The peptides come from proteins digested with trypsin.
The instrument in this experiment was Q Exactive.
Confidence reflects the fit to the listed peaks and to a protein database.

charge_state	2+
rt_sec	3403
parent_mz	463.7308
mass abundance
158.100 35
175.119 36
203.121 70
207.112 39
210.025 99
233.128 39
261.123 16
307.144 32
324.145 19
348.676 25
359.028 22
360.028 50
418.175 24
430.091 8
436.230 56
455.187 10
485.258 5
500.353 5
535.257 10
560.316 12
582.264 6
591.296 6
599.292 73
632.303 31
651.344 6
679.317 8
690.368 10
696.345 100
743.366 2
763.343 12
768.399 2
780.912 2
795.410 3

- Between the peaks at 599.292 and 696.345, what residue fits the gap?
  Subtraction gives 97.053, which matches the residue mass of proline (P) (97.053).

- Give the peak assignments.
  y1 = 175.119, y3 = 436.230, y4 = 599.292, y5 = 696.345, y5 2+ = 348.676, y6 = 795.410, y4-NH3 = 582.264, y5-NH3 = 679.317, a2 = 203.121, int PY-CO = 233.128, int PY = 261.123

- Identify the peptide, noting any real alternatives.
  MVPYFNR
Est. probability: 99%

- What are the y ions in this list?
  y1, y3, y4, y5 and y6.

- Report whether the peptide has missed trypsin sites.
  No site was missed.

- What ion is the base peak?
  At m/z 696.345 the ion is y5, which denotes the last 5 residues (PYFNR), charge 1+.